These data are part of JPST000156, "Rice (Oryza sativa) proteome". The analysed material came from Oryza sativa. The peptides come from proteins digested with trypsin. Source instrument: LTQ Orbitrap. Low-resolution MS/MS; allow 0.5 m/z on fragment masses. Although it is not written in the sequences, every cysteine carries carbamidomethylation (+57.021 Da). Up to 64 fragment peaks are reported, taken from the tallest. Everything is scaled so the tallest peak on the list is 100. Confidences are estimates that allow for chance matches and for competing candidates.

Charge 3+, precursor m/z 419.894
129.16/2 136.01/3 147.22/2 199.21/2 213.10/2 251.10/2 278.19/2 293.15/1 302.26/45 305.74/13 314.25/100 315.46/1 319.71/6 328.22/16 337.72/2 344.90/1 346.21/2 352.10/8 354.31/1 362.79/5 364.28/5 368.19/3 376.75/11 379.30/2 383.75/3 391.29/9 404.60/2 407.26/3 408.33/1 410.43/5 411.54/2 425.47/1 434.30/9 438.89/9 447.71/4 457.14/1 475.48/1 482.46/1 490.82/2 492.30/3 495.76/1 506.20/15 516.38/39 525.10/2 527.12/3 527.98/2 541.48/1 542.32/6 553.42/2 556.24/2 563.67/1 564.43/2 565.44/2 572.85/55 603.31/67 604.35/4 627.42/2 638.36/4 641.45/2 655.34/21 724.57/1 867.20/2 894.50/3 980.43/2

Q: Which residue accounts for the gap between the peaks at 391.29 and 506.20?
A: The step is 114.91; aspartate (D) has residue mass 115.03 and matches it.

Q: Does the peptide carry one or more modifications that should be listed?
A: No, none to report.

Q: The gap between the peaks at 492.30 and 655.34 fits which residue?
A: The residue mass of tyrosine (Y) is 163.06, which matches the gap of 163.04.

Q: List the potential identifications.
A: LLHQYPDIMK (near certain, 99%)

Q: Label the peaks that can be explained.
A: 603.31 (y5) | 572.85 (y9++) | 302.26 (y5++) | 516.38 (y8++) | 655.34 (b5) | 328.22 (b5++) | 506.20 (y4) | 376.75 (b6++) | 438.89 (y7-H2O++) | 434.30 (b7++) | 391.29 (y3) | 364.28 (b3) | 447.71 (y7++) | 604.35 (y5 isotope) | 638.36 (b5-NH3) | 383.75 (y6++) | 894.50 (y7) | 492.30 (b4) | 136.01 (imm(Y)) | 556.24 (b9++) | 980.43 (b8) | 129.16 (y1-H2O)

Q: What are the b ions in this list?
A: b3, b4, b5, b6, b7, b8 and b9.

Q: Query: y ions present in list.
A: y3, y4, y5, y6, y7, y8 and y9.

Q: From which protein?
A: MCT-1 protein-like (Os01g0314300, A0A8J8XNU6), residues 83 to 92.

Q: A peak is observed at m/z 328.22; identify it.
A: That peak, m/z 328.22, is b5++: the first 5 residues (LLHQY), charge 2+.